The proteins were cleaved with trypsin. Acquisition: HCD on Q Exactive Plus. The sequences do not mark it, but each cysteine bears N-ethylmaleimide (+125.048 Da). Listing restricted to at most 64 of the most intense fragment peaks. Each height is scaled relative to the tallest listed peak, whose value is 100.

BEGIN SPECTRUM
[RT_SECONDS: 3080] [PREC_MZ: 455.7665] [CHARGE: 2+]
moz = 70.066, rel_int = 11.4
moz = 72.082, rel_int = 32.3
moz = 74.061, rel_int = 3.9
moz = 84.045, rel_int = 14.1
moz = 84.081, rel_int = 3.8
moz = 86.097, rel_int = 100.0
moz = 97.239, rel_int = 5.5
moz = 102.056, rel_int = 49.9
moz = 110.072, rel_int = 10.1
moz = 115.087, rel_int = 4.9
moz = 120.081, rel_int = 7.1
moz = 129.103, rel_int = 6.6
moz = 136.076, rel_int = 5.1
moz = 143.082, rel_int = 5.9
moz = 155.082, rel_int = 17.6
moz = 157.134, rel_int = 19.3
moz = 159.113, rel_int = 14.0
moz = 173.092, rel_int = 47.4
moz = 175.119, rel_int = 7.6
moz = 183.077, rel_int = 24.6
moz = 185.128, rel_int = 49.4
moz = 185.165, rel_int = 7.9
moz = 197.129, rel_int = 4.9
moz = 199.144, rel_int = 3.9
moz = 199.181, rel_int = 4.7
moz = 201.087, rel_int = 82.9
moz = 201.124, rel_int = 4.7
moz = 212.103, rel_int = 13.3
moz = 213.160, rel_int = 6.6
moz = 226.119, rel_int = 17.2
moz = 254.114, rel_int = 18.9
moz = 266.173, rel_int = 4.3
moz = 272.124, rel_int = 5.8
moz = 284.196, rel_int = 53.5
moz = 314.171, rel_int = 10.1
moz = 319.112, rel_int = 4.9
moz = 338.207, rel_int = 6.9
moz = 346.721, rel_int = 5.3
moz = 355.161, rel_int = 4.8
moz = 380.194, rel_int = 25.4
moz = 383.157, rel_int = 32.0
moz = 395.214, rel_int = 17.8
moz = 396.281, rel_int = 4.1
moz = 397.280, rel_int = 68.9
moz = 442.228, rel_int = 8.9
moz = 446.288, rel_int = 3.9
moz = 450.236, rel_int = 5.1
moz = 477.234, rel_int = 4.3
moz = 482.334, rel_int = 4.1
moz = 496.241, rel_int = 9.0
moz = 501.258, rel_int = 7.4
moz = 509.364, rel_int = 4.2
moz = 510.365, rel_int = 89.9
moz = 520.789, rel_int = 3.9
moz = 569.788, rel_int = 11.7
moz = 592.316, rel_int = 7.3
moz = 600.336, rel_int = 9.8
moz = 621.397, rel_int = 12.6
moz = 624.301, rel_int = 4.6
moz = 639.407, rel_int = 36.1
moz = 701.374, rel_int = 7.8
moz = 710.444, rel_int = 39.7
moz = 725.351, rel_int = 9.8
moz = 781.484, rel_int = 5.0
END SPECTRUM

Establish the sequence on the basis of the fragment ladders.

With a charge of 2+, the precursor at m/z 455.7665 amounts to 909.518 Da as a neutral molecule.

y-ion ladder, read starting at the C-terminus, from H2O plus a proton (19.018):
y1 185.128: +166.110 = R(+10.01)
y2 284.196: +99.068 = V
y3 397.280: +113.084 = L/I
y4 510.365: +113.085 = L/I
y5 639.407: +129.042 = E
y6 710.444: +71.037 = A
y7 781.484: +71.040 = A
MH+ exceeds the last y ion by 129.04, corresponding to E

b series, reading in from the N-terminus, initial value a proton (1.007):
b2 201.087: +200.080 = a gap that may be A + E (this step gives no order)
b3 272.124: +71.037 = A

Match = EAAELIVR[Label:13C(6)15N(4)], mass (calc.) = 909.516 Da. The steps do not tell L from I, so the letters chosen there are not shown by the ladders.

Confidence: 99%
Fragment matches:
m/z 86.097: imm. L/I
m/z 510.365: y4+
m/z 201.087: b2+
m/z 397.280: y3+
m/z 284.196: y2+
m/z 102.056: a1+
m/z 185.128: y1+
m/z 173.092: a2+
m/z 710.444: y6+
m/z 639.407: y5+
m/z 72.082: imm. V
m/z 383.157: b4-H2O+
m/z 183.077: b2-H2O+
m/z 254.114: b3-H2O+
m/z 84.045: imm. E-H2O
m/z 621.397: y5-H2O+
m/z 314.171: internal AEL
m/z 496.241: b5-H2O+
m/z 185.165: internal IV-CO
m/z 213.160: internal IV
m/z 143.082: internal AA
m/z 272.124: b3+
m/z 346.721: y6-H2O++
m/z 781.484: y7+
m/z 115.087: internal AA-CO